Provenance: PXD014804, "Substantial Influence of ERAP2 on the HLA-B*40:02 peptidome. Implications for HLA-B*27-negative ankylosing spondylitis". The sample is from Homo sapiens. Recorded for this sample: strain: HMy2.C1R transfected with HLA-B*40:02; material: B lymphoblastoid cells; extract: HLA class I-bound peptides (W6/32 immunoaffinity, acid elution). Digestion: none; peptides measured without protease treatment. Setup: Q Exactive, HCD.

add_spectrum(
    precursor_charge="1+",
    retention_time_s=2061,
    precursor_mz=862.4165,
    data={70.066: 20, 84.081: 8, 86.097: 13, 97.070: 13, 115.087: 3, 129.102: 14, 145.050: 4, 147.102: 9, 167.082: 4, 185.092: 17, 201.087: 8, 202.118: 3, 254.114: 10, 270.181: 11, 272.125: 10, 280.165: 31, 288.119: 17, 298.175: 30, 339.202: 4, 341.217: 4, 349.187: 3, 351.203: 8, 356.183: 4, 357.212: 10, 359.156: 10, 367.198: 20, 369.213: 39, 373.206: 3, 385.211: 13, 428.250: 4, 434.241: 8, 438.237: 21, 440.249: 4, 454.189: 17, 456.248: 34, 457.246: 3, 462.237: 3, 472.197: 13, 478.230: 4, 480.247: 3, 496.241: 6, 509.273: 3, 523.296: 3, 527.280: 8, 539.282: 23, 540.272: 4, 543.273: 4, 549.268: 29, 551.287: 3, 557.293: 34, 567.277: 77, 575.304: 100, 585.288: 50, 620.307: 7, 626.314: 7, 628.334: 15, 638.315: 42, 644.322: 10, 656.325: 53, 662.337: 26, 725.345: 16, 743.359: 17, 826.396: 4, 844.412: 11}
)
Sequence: AESPSIAST, almost certain
Precursor mass error: +1.4 ppm | Bond coverage: 5 of 8 | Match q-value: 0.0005 | Species: Homo sapiens | Observed mass: 861.409 Da | Residues the ladder does not order: A1-E2, P4-I6
Marked peaks: 575.304 = y6, 662.337 = y7, 201.087 = b2, 288.119 = b3, 585.288 = b6, 656.325 = b7, 743.359 = b8, 373.206 = y4-H2O, 557.293 = y6-H2O, 644.322 = y7-H2O, 454.189 = b5-H2O, 567.277 = b6-H2O, 638.315 = b7-H2O, 725.345 = b8-H2O, 628.334 = a7, 844.412 = precursor-H2O, 167.082 = int SP-H2O, 185.092 = int SP, 254.114 = int SPS-H2O, 272.125 = int SPS, 280.165 = int PSI-H2O, 298.175 = int PSI, 369.213 = int PSIA, 385.211 = int SPSI, 456.248 = int PSIAS, 70.066 = immonium P, 86.097 = immonium L/I